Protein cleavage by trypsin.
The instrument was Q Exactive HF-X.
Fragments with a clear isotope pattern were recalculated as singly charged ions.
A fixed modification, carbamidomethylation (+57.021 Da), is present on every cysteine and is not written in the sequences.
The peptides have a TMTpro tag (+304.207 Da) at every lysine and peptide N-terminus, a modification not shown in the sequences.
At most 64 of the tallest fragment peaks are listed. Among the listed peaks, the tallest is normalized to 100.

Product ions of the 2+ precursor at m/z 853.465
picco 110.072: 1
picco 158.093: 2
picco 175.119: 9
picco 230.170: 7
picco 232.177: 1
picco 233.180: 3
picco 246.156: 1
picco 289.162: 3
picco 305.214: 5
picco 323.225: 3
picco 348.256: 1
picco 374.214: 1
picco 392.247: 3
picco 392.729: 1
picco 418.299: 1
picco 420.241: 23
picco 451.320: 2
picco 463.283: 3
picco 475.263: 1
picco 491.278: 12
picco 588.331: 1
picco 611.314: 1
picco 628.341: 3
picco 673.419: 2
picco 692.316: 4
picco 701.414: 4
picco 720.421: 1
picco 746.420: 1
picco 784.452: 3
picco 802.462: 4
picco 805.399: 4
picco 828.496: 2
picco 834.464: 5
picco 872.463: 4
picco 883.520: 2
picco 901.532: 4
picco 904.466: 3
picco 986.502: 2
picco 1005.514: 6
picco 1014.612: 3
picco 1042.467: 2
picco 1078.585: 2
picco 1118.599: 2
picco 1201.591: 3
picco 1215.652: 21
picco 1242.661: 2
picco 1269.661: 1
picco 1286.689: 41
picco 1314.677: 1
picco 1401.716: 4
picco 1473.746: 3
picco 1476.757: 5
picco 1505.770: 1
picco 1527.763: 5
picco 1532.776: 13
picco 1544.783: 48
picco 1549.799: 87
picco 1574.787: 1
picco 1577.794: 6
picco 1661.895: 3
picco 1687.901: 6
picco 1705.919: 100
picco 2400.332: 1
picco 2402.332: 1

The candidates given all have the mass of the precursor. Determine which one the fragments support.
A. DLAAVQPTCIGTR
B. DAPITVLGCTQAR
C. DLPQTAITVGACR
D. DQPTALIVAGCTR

DAPITVLGCTQAR, candidate B. Ion types: b and y; matched: 3 for A, 18 for B, 3 for C and 3 for D.

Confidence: confident
Fragment annotation: y1-NH3 at 158.09; y1 at 175.12; y2 at 246.16; cleaved tag at 305.21; y3 at 374.21; a1 at 392.25; b1 at 420.24; a2 at 463.28; y4 at 475.26; b2 at 491.28; b3 at 588.33; a4 at 673.42; y6 at 692.32; b4 at 701.41; b5-H2O at 784.45; b5 at 802.46; y7 at 805.40; b6-H2O at 883.52; b6 at 901.53; y8 at 904.47; y9 at 1005.51; b7 at 1014.61; y10 at 1118.60; y11 at 1215.65; y12-NH3 at 1269.66; y12 at 1286.69; precursor at 1705.92